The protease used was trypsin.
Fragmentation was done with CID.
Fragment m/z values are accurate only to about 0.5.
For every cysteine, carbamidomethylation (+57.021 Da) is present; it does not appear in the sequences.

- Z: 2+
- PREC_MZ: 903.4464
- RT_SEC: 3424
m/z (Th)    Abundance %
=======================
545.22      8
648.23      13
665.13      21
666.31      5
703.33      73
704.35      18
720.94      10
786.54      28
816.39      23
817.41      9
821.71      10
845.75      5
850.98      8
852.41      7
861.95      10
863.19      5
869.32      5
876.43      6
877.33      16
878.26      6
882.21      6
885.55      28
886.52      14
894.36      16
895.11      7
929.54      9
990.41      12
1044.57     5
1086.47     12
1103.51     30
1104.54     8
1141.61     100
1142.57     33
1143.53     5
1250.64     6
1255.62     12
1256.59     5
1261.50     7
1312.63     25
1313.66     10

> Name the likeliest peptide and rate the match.
YAMQGNPDLIGTGALER
Estimated probability: 0.99

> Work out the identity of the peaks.
y5 545.22, y7 703.33, y8 816.39, y9 929.54, y10 1044.57, y11 1141.61, y12 1255.62, y13 1312.63, y14++ 720.94, y15++ 786.54, b6 665.13, b8 877.33, b9 990.41, b10 1103.51, b12 1261.50, b6-NH3 648.23, b10-NH3 1086.47, precursor-H2O++ 894.36, b6 isotope 666.31, y7 isotope 704.35, y8 isotope 817.41, b8 isotope 878.26, b10 isotope 1104.54, y11 isotope 1142.57, y12 isotope 1256.59, y13 isotope 1313.66